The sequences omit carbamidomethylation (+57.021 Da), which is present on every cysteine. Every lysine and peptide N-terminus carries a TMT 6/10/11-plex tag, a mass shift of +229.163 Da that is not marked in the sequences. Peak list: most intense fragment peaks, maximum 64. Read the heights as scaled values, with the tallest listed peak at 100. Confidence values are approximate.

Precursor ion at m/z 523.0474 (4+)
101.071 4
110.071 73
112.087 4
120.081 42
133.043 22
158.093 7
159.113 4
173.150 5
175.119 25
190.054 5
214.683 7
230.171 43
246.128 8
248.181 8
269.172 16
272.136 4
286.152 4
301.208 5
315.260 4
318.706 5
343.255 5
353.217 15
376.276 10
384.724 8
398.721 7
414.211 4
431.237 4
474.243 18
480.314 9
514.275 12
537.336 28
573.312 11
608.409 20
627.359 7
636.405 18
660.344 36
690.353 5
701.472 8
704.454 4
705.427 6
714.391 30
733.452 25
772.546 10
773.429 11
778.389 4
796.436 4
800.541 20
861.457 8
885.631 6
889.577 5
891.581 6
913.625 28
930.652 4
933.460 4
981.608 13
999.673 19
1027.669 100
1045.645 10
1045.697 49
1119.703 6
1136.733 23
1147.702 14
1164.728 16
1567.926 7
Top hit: NKVLNHFSIM[+15.9949]QQR, probability 0.99
Monoisotopic mass: 2088.1668 Da; Share of listed intensity explained: 54%; Backbone bonds with an ion: 8 of 12; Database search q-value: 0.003; Taxon: Homo sapiens
Identified fragments:
| m/z | ion |
|---|---|
| 101.07 | Q immonium |
| 110.07 | H immonium |
| 112.09 | R-NH3 immonium |
| 120.08 | F immonium |
| 158.09 | y1-NH3 |
| 175.12 | y1 |
| 230.17 | tag ion |
| 286.15 | y2-NH3 |
| 414.21 | y3-NH3 |
| 431.24 | y3 |
| 514.28 | y4-CH4SO |
| 627.36 | y5-CH4SO |
| 701.47 | b2 |
| 714.39 | y6-CH4SO |
| 772.55 | a3 |
| 778.39 | y6 |
| 800.54 | b3 |
| 861.46 | y7-CH4SO |
| 885.63 | a4 |
| 913.63 | b4 |
| 999.67 | a5 |
| 1027.67 | b5 |
| 1136.73 | a6 |
| 1147.70 | b6-NH3 |
| 1164.73 | b6 |

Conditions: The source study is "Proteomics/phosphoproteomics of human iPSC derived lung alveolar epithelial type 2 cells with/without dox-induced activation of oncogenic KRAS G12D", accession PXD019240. Source organism: Homo sapiens. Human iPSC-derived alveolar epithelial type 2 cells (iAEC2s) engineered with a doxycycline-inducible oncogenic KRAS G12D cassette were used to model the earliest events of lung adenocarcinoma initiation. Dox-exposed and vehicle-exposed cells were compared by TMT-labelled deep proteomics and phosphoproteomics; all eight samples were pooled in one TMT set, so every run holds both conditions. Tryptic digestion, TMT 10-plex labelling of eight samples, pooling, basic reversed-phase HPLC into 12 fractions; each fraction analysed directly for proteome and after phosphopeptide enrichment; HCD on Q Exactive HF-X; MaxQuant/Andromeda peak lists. Sample conditions: strain: iPSC line with NKX2-1 GFP and SFTPC tdTomato reporters; material: iPSC-derived alveolar epithelial type 2 cells; genotype: doxycycline-inducible KRAS G12D in AAVS1; extract: whole proteome; tmt mix: doxycycline vs vehicle. enzyme=trypsin. Analysis was carried out on Q Exactive HF-X. The software merged each recognised isotope cluster into one peak at charge 1.